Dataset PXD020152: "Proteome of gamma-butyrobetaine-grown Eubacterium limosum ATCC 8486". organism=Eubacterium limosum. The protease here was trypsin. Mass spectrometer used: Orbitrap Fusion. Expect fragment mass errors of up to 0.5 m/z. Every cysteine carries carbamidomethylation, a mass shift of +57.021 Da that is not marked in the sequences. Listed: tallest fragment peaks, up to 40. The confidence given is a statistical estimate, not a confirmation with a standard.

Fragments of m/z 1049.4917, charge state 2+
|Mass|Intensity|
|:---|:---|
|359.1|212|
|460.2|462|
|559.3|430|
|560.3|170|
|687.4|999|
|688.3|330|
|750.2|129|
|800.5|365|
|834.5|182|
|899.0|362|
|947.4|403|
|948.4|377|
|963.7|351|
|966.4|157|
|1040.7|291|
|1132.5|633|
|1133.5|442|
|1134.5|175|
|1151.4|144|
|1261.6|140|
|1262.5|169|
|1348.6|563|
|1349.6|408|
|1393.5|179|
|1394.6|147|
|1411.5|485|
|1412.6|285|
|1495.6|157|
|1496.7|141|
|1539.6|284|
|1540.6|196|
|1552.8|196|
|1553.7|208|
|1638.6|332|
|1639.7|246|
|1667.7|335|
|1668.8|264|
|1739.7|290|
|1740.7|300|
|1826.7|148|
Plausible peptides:
  TAEEN(+0.98)GFSEGQFIQVTSPR [0.90]
Mods: deamidation on N5 | Molecular formula: C90H136N24O34 | Theoretical neutral mass: 2096.9651 Da | Bond coverage: 15 of 18 | Observed mass: 2096.969 Da | Order not shown by the fragments: T1-A2, G10-Q11, P18-R19
Peak assignments: 687.4 y6 | 1132.5 y10 | 1348.6 y12 | 1411.5 b13 | 460.2 y4 | 1133.5 y10 isotope | 559.3 y5 | 1349.6 y12 isotope | 947.4 y8 | 800.5 y7 | 899.0 y16++ | 963.7 y17++ | 1667.7 y15 | 1638.6 b15 | 688.3 y6 isotope | 1740.7 b16 isotope | 1040.7 precursor-H2O++ | 1739.7 b16 | 1412.6 b13 isotope | 1539.6 b14 | 1668.8 y15 isotope | 1639.7 b15 isotope | 359.1 y3 | 1553.7 y14 isotope | 1540.6 b14 isotope | 1552.8 y14 | 834.5 y15++ | 1393.5 b13-H2O | 560.3 y5 isotope | 966.4 b9 | 1495.6 y13 | 1826.7 b17 | 1394.6 b13-H2O isotope | 1151.4 b11 | 1496.7 y13 isotope | 1261.6 y11 | 750.2 b7